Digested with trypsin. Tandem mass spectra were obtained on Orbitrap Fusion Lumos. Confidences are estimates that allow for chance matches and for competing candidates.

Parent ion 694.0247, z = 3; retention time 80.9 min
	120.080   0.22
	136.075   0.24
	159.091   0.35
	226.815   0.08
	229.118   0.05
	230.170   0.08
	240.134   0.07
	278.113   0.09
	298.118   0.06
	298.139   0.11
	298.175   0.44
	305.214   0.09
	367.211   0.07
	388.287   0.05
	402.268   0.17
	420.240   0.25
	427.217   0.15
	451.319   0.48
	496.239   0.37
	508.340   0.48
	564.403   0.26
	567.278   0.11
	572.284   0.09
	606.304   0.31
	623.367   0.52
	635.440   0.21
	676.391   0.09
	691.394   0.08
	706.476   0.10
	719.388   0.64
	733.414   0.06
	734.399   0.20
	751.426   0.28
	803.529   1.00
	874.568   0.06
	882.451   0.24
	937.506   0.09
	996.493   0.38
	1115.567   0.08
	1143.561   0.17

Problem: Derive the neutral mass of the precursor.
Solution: 2079.052 Da [(m/z − 1.00728) × 3].

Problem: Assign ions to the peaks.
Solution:
- 120.080: imm. F
- 136.075: imm. Y
- 159.091: imm. W
- 278.113: internal YN
- 305.214: cleaved tag
- 367.211: y4-H2O^2
- 420.240: b1
- 451.319: y1
- 508.340: y2
- 606.304: b3
- 623.367: y3
- 691.394: a4
- 719.388: b4
- 733.414: y4-H2O
- 734.399: y4-NH3
- 751.426: y4
- 882.451: b5
- 937.506: y5
- 996.493: b6
- 1115.567: a7
- 1143.561: b7

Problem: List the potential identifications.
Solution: [TMTpro]-N[Deamidated]GELYNFWQDGK[TMTpro], probability 99%

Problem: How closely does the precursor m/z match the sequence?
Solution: m/z calculated: 694.0259. Resulting error: -1.7 ppm.